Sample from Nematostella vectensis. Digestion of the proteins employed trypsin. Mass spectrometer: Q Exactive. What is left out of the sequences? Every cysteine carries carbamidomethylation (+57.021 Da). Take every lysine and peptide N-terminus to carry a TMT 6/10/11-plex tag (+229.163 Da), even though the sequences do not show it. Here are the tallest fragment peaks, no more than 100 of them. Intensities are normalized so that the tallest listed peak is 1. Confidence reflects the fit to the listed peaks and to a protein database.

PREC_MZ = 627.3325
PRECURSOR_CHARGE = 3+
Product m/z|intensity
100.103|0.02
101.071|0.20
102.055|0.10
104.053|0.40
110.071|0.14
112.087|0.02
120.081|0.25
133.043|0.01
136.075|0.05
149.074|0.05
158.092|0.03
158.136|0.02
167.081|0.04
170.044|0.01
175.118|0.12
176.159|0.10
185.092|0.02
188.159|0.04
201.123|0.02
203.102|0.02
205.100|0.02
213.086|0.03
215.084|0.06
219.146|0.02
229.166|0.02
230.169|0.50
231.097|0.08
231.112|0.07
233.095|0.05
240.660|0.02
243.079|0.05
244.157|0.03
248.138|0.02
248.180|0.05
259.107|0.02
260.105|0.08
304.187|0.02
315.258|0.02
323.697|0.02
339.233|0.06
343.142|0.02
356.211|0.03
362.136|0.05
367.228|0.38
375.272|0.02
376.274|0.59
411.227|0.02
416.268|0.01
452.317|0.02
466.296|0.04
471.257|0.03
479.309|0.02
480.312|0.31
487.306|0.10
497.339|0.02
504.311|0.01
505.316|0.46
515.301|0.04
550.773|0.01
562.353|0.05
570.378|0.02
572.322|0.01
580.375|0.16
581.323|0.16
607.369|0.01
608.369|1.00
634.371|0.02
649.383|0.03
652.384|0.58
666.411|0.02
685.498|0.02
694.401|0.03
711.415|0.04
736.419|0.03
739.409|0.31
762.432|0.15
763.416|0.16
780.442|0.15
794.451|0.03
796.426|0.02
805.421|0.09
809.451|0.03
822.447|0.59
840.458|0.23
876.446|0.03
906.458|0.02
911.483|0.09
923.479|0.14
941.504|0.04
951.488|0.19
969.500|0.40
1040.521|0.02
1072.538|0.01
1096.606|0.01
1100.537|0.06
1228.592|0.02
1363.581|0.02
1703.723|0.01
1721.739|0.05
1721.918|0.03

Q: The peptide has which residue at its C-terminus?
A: The residue is lysine (K).

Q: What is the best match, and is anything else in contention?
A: HIQMTEMQFEK, probability 99%

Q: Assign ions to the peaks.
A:
101.071 immonium Q
102.055 immonium E
104.053 immonium M
110.071 immonium H
120.081 immonium F
203.102 int(TE-28)
205.100 int(MT-28)
213.086 int(TE-18)
215.084 int(MT-18)
230.169 tag ion
231.097 int(TE)
233.095 int(MT)
240.660 b2(2+)
244.157 y2-18(2+)
260.105 int(QM)
339.233 a1
362.136 int(MTE)
367.228 b1
376.274 y1
452.317 a2
480.312 b2
487.306 y2-18
505.316 y2
550.773 b7(2+)
580.375 a3
608.369 b3
634.371 y3-18
652.384 y3
711.415 a4
739.409 b4
762.432 y4-18
763.416 y4-17
780.442 y4
822.447 b5-18
840.458 b5
911.483 y5
941.504 a6
951.488 b6-18
969.500 b6
1040.521 y6
1072.538 a7
1100.537 b7
1228.592 b8

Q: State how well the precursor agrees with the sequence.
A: Since the calculated m/z is 627.3319, the error works out to +1.0 ppm.

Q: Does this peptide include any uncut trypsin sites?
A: None.

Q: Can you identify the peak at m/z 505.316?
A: The signal at m/z 505.316 corresponds to y2, namely the last 2 residues (EK), charge 1+.